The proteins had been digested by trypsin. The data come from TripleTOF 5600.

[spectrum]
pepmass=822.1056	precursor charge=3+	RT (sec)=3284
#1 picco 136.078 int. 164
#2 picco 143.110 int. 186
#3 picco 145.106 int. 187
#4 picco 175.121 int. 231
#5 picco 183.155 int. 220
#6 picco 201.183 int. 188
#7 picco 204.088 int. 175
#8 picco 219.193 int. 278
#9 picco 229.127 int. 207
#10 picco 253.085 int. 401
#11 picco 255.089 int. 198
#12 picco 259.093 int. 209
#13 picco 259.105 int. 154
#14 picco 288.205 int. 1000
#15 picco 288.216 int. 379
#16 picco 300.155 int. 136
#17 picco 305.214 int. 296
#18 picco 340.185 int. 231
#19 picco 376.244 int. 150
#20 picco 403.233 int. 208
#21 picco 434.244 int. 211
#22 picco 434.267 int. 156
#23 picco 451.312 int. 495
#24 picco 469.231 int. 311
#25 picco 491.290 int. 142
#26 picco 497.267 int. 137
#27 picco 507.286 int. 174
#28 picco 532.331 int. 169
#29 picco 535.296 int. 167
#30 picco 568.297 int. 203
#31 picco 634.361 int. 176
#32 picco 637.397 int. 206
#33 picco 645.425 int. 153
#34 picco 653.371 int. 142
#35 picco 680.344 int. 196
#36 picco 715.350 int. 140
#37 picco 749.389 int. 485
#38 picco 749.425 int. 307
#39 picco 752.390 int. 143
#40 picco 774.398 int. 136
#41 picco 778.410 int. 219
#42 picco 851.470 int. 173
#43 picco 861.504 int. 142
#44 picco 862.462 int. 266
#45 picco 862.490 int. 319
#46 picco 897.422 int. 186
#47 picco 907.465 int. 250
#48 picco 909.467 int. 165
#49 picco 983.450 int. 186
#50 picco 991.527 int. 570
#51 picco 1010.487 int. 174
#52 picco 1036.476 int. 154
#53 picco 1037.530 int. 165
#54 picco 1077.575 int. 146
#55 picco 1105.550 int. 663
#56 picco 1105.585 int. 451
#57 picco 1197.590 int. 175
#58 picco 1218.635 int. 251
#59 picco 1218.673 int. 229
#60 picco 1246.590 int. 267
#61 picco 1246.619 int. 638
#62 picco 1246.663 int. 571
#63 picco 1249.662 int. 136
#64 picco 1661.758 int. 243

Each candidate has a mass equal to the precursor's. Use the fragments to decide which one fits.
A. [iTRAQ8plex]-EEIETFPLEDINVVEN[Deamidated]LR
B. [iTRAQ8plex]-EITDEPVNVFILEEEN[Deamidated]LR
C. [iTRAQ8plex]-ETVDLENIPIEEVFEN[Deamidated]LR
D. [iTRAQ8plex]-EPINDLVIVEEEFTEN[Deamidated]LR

Result: C, [iTRAQ8plex]-ETVDLENIPIEEVFEN[Deamidated]LR. Totals of matched b and y ions: 3 for A, 3 for B, 14 for C and 3 for D.

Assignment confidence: very strong, 99%
Peak identities:
* 175.12 = y1
* 288.21 = y2
* 403.23 = y3
* 778.41 = y6
* 907.47 = y7
* 1036.48 = y8
* 1246.62 = y10
* 535.30 = b2
* 634.36 = b3
* 749.39 = b4
* 862.49 = b5
* 991.53 = b6
* 1105.59 = b7
* 1218.64 = b8
* 1077.58 = a7
* 340.19 = int(PIE)
* 469.23 = int(PIEE)
* 568.30 = int(PIEEV)
* 305.21 = cleaved tag